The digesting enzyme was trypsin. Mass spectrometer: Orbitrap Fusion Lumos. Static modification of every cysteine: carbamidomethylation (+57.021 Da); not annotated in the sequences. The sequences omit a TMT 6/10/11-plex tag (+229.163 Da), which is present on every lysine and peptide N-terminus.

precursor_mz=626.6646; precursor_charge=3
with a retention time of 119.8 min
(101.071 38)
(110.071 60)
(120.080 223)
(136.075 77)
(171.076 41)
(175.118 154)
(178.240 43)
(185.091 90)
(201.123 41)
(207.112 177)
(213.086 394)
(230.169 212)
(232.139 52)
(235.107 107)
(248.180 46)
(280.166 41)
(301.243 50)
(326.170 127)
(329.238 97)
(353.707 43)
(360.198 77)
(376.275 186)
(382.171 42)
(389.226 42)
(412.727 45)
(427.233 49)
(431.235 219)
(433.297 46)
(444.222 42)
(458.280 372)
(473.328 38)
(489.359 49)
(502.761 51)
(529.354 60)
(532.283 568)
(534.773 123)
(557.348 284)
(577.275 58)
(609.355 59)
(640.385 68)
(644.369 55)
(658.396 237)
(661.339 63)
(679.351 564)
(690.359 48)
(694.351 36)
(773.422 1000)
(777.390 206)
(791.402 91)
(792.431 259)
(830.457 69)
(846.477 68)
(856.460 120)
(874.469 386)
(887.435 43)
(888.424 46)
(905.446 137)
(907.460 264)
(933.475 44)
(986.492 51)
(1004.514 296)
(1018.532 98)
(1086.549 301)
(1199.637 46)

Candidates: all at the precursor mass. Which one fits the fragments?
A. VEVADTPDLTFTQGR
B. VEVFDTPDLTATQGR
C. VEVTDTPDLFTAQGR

Candidate C: VEVTDTPDLFTAQGR. Matched ions (b and y): 6 for A, 7 for B and 18 for C.

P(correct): 0.99
Explained peaks:
mz,ion
101.071,immonium Q
120.080,immonium F
175.118,y1
185.091,PD-CO internal
201.123,VT internal
213.086,PD internal
230.169,intact tag
232.139,y2
301.243,a1
326.170,PDL internal
329.238,b1
360.198,y3
431.235,y4
458.280,b2
502.761,y9^2
529.354,a3
532.283,y5
557.348,b3
640.385,b4-H2O
658.396,b4
661.339,y6-H2O
679.351,y6
773.422,b5
792.431,y7
846.477,a6
856.460,b6-H2O
874.469,b6
907.460,y8
1004.514,y9
1086.549,b8
1199.637,b9